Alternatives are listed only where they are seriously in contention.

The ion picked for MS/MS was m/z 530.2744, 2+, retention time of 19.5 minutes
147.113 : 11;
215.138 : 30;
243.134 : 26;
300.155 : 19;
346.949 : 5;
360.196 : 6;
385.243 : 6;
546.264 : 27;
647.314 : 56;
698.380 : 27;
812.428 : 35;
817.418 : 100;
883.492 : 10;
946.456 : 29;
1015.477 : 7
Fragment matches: 215.138 a2+ | 243.134 b2+ | 300.155 b3+ | 360.196 y3+ | 546.264 y5+ | 647.314 y6+ | 817.418 y8+ | 946.456 y9+
Best match: LEGLTGEGQR, secure, 99%
PTMs: none
Molecular formula: C43H74N14O17
Theoretical neutral mass: 1058.5356 Da
Precursor error: -1.3 ppm
Bond coverage: 6 of 9
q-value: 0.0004
Residues the ladder does not order: G6-E7, G8-R10

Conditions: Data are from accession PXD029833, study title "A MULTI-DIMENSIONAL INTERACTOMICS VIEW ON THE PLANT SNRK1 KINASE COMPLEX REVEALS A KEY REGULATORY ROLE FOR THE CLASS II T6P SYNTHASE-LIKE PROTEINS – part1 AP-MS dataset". Organism(s): Arabidopsis thaliana. The proteins underwent trypsin digestion.